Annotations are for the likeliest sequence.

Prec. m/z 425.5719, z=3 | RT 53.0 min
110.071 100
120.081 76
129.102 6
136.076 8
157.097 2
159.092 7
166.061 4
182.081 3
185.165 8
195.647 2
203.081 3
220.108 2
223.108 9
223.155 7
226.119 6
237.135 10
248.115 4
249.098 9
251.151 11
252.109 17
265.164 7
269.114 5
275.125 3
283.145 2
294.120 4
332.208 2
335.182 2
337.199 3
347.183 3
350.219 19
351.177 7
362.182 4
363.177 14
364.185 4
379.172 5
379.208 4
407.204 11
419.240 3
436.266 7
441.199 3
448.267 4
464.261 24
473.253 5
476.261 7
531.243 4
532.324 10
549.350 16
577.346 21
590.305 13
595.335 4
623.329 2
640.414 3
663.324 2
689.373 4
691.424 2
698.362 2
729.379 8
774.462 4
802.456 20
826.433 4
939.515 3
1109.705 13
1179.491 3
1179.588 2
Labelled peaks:
110.071: imm. H
120.081: imm. F
185.165: a2
223.108: y2
223.155: HL-CO internal
226.119: PQ internal
237.135: VH internal
251.151: HL internal
252.109: HN internal
332.208: b3-H2O
350.219: b3
351.177: VHN internal
363.177: PQH internal
379.208: QHL internal
436.266: a4
464.261: b4
473.253: y4
476.261: LPQH internal
549.350: a5
577.346: b5
623.329: PQHLF internal
698.362: y6
774.462: a7
802.456: b7
939.515: b8
Call: LVHNLPQHLFG
Match confidence: 0.98
Next best: none close
Monoisotopic mass: 1273.6931 Da; Precursor mass error: +0.6 ppm; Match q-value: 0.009; Observed mass: 1273.694 Da

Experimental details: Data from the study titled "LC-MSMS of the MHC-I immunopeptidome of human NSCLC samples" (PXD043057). Organism of origin: Homo sapiens. Sample details: material: lung tumor tissue; clinical group: non-small cell lung carcinoma; extract: MHC class I immunoprecipitation (W6/32), eluted peptides. No protease was added before measurement. MS used: orbitrap.